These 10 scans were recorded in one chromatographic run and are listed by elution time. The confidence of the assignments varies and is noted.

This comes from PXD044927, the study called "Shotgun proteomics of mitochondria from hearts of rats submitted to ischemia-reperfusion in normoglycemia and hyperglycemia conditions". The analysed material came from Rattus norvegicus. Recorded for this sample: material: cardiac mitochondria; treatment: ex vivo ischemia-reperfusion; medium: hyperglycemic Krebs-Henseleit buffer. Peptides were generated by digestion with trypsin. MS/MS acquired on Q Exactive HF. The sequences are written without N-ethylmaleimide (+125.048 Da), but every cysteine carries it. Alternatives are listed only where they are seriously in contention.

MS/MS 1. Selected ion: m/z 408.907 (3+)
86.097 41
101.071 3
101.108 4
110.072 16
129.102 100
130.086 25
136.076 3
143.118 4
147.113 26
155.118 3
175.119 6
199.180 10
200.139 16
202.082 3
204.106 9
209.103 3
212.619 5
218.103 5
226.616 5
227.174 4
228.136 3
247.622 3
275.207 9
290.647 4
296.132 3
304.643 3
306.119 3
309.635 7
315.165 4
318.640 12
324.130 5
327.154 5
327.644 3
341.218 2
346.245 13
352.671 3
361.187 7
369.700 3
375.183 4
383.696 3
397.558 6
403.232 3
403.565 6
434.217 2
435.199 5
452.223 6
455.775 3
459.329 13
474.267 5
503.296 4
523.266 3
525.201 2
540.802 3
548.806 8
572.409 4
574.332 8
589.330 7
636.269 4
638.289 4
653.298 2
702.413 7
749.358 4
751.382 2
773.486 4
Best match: KDAHSNLLAKK [high]
Elemental formula: C53H93N17O16; Calculated mass: 1223.6986 Da; Matched intensity: 75%; Measured neutral mass: 1223.699 Da; Residues whose order the peaks leave open: D2-A3, S5-N6
Fragment assignments: {"y1": 147.113, "y2": 275.207, "y3": 346.245, "y4": 459.329, "y5": 572.409, "y7": 773.486, "y8^2+": 455.775, "y10^2+": 548.806, "b3": 315.165, "b4": 452.223, "b4^2+": 226.616, "b6": 653.298, "b6^2+": 327.154, "b7^2+": 383.696, "y1-H2O": 129.102, "y1-NH3": 130.086, "b4-H2O": 434.217, "b4-NH3": 435.199, "b4-NH3^2+": 218.103, "b6-NH3": 636.269, "b6-NH3^2+": 318.640, "b7-NH3": 749.358, "b7-NH3^2+": 375.183, "a1": 101.108, "prec-NH3^3+": 403.232, "internal-LL-CO": 199.180, "internal-AK": 200.139, "internal-SN": 202.082, "internal-AH": 209.103, "internal-LL": 227.174, "internal-AHS": 296.132, "internal-DAH": 324.130, "internal-NLL": 341.218, "imm(L/I)": 86.097, "imm(H)": 110.072}

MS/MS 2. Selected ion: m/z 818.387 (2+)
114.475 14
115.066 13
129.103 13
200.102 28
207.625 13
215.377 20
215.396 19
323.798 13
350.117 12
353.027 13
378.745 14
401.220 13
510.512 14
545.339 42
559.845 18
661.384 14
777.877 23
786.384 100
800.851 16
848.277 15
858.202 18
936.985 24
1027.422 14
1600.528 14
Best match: AQNEEM[Oxidation]EKDLREK [low]
Measured neutral mass: 1634.759 Da
Fragment assignments: {"y4": 545.339, "b2": 200.102, "y1-H2O": 129.103, "prec-CH4SO^2+": 786.384}

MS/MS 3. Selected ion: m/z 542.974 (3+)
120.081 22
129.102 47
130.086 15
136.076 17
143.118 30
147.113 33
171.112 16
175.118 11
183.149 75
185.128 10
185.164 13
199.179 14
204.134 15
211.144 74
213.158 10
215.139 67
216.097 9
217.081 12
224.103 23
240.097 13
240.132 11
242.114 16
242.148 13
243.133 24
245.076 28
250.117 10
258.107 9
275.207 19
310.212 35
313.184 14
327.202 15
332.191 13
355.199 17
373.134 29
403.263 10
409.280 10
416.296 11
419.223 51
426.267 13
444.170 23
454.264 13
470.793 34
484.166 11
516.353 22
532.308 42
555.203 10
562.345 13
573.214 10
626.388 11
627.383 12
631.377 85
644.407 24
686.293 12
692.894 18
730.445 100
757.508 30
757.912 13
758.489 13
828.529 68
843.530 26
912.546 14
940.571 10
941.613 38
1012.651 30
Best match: IEDEQALALQLQKK [high]
Elemental formula: C71H123N19O24; Calculated mass: 1625.8988 Da; Matched intensity: 34%; Measured neutral mass: 1625.900 Da; Residues whose order the peaks leave open: I1-E2, D3-Q5, A8-L9
Fragment assignments: {"y1": 147.113, "y2": 275.207, "y3": 403.263, "y4": 516.353, "y5": 644.407, "y7": 828.529, "y8": 941.613, "y9": 1012.651, "y12^2+": 692.894, "b2": 243.133, "b6": 686.293, "y1-H2O": 129.102, "y1-NH3": 130.086, "y5-NH3": 627.383, "y10-NH3^2+": 562.345, "a2": 215.139, "internal-QAL": 313.184, "internal-DEQ": 373.134, "internal-LALQ": 426.267, "internal-DEQA": 444.170}

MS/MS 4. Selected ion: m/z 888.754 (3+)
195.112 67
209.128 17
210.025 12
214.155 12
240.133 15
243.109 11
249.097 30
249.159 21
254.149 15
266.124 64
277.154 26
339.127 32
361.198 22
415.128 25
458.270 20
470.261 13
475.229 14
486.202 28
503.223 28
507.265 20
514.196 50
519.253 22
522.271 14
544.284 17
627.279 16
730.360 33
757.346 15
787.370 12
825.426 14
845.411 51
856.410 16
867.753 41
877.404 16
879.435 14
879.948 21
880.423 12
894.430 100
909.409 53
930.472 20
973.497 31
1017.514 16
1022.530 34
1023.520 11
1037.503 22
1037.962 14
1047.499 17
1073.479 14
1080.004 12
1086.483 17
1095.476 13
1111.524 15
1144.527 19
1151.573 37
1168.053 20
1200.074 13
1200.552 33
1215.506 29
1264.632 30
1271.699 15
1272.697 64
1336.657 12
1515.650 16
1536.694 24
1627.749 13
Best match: HQIQSYTCEIDALKGTNDSLM[Oxidation]R [fairly high]
Elemental formula: C111H178N32O40S2; Calculated mass: 2663.2320 Da; Matched intensity: 26%; Measured neutral mass: 2663.240 Da; Residues whose order the peaks leave open: H1-Q2, I3-Q4, S5-C8, D11-L13, G15-D18, S19-R22
Fragment assignments: {"y4": 522.271, "y8": 909.409, "y9": 1037.503, "y9^2+": 519.253, "y12": 1336.657, "y20^2+": 1200.074, "b2": 266.124, "b4": 507.265, "b8": 1086.483, "b9": 1215.506, "b13": 1627.749, "y4-CH4SO": 458.270, "y8-CH4SO": 845.411, "b2-NH3": 249.097, "b3-H2O": 361.198}

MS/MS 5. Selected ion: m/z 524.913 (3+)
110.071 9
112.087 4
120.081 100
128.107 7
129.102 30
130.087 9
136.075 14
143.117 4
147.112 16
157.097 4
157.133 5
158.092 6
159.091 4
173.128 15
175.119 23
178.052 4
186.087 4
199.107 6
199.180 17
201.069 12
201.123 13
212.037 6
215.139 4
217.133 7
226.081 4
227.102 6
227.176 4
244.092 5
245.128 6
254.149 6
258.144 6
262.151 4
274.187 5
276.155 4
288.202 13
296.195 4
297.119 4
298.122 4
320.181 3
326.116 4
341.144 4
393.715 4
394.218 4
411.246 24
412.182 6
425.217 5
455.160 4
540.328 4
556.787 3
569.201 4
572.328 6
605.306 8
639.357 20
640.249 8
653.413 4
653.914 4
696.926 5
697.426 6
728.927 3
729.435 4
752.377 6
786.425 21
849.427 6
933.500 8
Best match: CPENAFFLDHVR [high]
Elemental formula: C71H101N19O20S; Calculated mass: 1571.7191 Da; Matched intensity: 51%; Measured neutral mass: 1571.717 Da; Residues whose order the peaks leave open: C1-P2, L8-D9
Fragment assignments: {"y1": 175.119, "y2": 274.187, "y3": 411.246, "y5": 639.357, "y5^2+": 320.181, "y6": 786.425, "y6^2+": 393.715, "y7": 933.500, "b2": 326.116, "b3": 455.160, "b4": 569.201, "y1-NH3": 158.092, "y3-NH3": 394.218, "a1": 201.069, "a2": 298.122, "internal-NA": 186.087, "internal-PE-CO": 199.107, "internal-EN-H2O": 226.081, "internal-PE": 227.102, "internal-EN": 244.092, "internal-PEN": 341.144, "internal-PENA": 412.182, "imm(H)": 110.071, "imm(R-NH3)": 112.087, "imm(F)": 120.081}

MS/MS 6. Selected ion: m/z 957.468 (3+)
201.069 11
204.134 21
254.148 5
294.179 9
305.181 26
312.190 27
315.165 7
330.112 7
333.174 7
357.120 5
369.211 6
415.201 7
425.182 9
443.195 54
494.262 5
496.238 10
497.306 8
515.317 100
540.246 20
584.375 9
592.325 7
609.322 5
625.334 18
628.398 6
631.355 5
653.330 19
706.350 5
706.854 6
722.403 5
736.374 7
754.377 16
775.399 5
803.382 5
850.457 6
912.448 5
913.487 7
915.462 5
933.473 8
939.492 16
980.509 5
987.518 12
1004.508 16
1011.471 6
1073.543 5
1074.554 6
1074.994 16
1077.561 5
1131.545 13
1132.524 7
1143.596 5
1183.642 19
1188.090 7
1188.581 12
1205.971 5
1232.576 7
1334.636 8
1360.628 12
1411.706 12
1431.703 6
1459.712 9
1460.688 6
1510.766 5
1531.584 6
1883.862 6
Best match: VREVFGSGTACQVCPVHQILYEGK [high]
Elemental formula: C127H196N34O38S2; Calculated mass: 2869.3891 Da; Matched intensity: 36%; Measured neutral mass: 2869.382 Da; Residues whose order the peaks leave open: V1-F5, G6-S7, G8-T9, P15-V16, G23-K24
Fragment assignments: {"y2": 204.134, "y3": 333.174, "y4": 496.238, "y5": 609.322, "y6": 722.403, "y7": 850.457, "y8": 987.518, "y8^2+": 494.262, "y10": 1183.642, "y10^2+": 592.325, "y11": 1411.706, "y11^2+": 706.350, "y12": 1510.766, "b5": 631.355, "b7": 775.399, "b9": 933.473, "b10": 1004.508, "b11": 1232.576, "b12": 1360.628, "b13": 1459.712, "b16": 1883.862, "b18^2+": 1074.994, "b19^2+": 1131.545, "b20^2+": 1188.090, "y3-H2O": 315.165, "y16-NH3^2+": 1011.471, "b9-H2O": 915.462, "a13": 1431.703, "internal-VCP": 425.182, "y11^2+ isotope": 706.854}

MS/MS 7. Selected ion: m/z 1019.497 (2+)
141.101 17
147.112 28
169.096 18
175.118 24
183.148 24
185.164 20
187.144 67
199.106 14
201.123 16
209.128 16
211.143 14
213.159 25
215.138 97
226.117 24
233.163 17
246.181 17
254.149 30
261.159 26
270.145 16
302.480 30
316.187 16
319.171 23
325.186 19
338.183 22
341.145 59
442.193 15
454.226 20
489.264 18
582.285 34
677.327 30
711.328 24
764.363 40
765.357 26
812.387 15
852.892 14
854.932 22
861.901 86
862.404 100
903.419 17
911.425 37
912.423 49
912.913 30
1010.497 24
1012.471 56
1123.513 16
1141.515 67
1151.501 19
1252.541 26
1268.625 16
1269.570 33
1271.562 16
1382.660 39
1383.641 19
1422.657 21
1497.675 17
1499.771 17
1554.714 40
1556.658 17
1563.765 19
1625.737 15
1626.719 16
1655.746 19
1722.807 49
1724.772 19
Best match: TLTPAGDLQETFSGMDQVK [high]
Elemental formula: C87H140N22O32S; Calculated mass: 2036.9725 Da; Matched intensity: 65%; Measured neutral mass: 2036.979 Da; Residues whose order the peaks leave open: T1-L2, G14-M15, D16-Q17
Fragment assignments: {"y1": 147.112, "y2": 246.181, "y4": 489.264, "y6": 677.327, "y7": 764.363, "y8": 911.425, "y9": 1012.471, "y10": 1141.515, "y11": 1269.570, "y12": 1382.660, "y13": 1497.675, "y14": 1554.714, "y15": 1625.737, "y16": 1722.807, "y16^2+": 861.901, "y17^2+": 912.423, "b2": 215.138, "b3": 316.187, "y10-H2O": 1123.513, "y11-NH3": 1252.541, "y16-H2O^2+": 852.892, "y17-H2O^2+": 903.419, "a2": 187.144, "prec-H2O^2+": 1010.497, "internal-PA-CO": 141.101, "internal-PA": 169.096, "internal-TP": 199.106, "internal-PAG": 226.117, "internal-TPA": 270.145, "internal-PAGD": 341.145, "internal-PAGDL": 454.226, "internal-PAGDLQ": 582.285, "y16^2+ isotope": 862.404}

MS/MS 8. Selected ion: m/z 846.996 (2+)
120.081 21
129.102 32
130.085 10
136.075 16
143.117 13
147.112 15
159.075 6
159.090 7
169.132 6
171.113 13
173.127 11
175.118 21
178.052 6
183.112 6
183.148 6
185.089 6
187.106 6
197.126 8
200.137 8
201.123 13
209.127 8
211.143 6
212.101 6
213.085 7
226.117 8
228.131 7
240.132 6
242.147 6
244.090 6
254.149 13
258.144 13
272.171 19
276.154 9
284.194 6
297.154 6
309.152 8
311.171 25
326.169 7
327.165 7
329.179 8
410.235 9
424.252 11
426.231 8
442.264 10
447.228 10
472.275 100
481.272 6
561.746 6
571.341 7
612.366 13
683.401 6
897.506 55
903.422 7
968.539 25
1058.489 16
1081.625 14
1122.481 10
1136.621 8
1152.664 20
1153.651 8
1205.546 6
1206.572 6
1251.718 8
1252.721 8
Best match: GLLSAVALAPQTVPVEK [high]
Elemental formula: C77H133N19O23; Calculated mass: 1691.9822 Da; Matched intensity: 67%; Measured neutral mass: 1691.977 Da; Residues whose order the peaks leave open: G1-L2, S4-A5, P10-T12, P14-V15
Fragment assignments: {"y1": 147.112, "y2": 276.154, "y4": 472.275, "y5": 571.341, "y8": 897.506, "y9": 968.539, "y10": 1081.625, "y11": 1152.664, "y12": 1251.718, "b2": 171.113, "b3": 284.194, "b5": 442.264, "b7": 612.366, "y1-H2O": 129.102, "y1-NH3": 130.085, "y2-H2O": 258.144, "b5-H2O": 424.252, "a2": 143.117, "internal-SA": 159.075, "internal-VP-CO": 169.132, "internal-LS-CO": 173.127, "internal-LS-H2O": 183.112, "internal-VP": 197.126, "internal-LS": 201.123, "internal-PQ": 226.117, "internal-AVA": 242.147, "internal-APQ": 297.154, "internal-PQT-H2O": 309.152, "internal-QTV-H2O": 311.171, "internal-PVE": 326.169, "internal-PQT": 327.165, "internal-QTV": 329.179, "internal-LAPQ": 410.235, "internal-PQTV": 426.231, "y12 isotope": 1252.721}

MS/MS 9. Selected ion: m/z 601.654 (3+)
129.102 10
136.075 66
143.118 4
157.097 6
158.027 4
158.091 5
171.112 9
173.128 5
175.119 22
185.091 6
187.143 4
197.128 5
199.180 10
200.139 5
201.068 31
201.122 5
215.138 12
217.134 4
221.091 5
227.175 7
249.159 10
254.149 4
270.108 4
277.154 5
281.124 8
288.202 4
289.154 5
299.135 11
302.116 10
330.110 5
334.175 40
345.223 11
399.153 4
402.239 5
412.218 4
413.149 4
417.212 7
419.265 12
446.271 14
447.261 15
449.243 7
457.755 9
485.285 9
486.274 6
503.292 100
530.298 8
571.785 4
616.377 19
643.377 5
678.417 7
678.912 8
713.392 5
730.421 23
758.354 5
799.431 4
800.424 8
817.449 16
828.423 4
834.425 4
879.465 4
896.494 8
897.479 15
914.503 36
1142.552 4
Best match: LGYILTCPSNLGTGLR [high]
Elemental formula: C80H131N21O24S; Calculated mass: 1801.9397 Da; Matched intensity: 80%; Measured neutral mass: 1801.940 Da; Residues whose order the peaks leave open: L1-G2, L5-T6
Fragment assignments: {"y1": 175.119, "y2": 288.202, "y3": 345.223, "y4": 446.271, "y5": 503.292, "y6": 616.377, "y7": 730.421, "y8": 817.449, "y9": 914.503, "y9^2+": 457.755, "y10": 1142.552, "y10^2+": 571.785, "b2": 171.112, "b3": 334.175, "b4": 447.261, "y1-NH3": 158.091, "y5-H2O": 485.285, "y7-NH3": 713.392, "y8-NH3": 800.424, "y9-H2O": 896.494, "y9-NH3": 897.479, "y9-NH3^2+": 449.243, "b6-H2O": 643.377, "a2": 143.118, "a4": 419.265, "internal-PS-CO": 157.097, "internal-PS": 185.091, "internal-LT-CO": 187.143, "internal-LT-H2O": 197.128, "internal-IL-CO": 199.180, "internal-LT": 215.138, "internal-GY": 221.091, "internal-IL": 227.175, "internal-YI-CO": 249.159, "internal-YI": 277.154, "internal-PSN-H2O": 281.124, "internal-PSN": 299.135, "internal-TC-CO": 302.116, "internal-TC": 330.110, "internal-PSNL": 412.218, "internal-CPS": 413.149, "imm(Y)": 136.075}

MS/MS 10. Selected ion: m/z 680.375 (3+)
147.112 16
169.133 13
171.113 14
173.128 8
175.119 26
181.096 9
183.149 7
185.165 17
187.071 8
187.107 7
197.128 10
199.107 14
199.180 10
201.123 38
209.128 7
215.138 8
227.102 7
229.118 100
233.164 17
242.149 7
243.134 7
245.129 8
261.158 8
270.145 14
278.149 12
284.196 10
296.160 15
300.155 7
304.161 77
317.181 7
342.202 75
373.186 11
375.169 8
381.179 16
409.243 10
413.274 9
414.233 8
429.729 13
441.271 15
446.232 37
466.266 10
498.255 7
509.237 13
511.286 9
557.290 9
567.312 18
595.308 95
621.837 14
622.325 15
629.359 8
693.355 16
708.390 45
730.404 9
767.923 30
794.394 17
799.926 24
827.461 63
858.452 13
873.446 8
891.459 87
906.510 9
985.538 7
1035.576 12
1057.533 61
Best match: VELVPPTLGEIPTAIQSM[Oxidation]K [high]
Elemental formula: C91H155N21O29S; Calculated mass: 2038.1020 Da; Matched intensity: 60%; Measured neutral mass: 2038.103 Da; Residues whose order the peaks leave open: V1-E2, P5-E10, P12-T13, S17-M18
Fragment assignments: {"y1": 147.112, "y3": 381.179, "y4": 509.237, "y5": 622.325, "y6": 693.355, "y8": 891.459, "y8^2+": 446.232, "y15^2+": 799.926, "b2": 229.118, "b3": 342.202, "b4": 441.271, "b10": 1035.576, "y3-CH4SO": 317.181, "y6-CH4SO": 629.359, "y7-CH4SO": 730.404, "y8-CH4SO": 827.461, "y8-H2O": 873.446, "y8-CH4SO^2+": 414.233, "y15-CH4SO^2+": 767.923, "a2": 201.123, "a4": 413.274, "internal-PTA": 270.145, "internal-PPT-H2O": 278.149, "internal-PPT": 296.160, "internal-LGE": 300.155, "internal-PPTL": 409.243, "internal-PPTLG": 466.266, "internal-PTLGE": 498.255, "internal-PTAIQ": 511.286, "internal-PPTLGE": 595.308}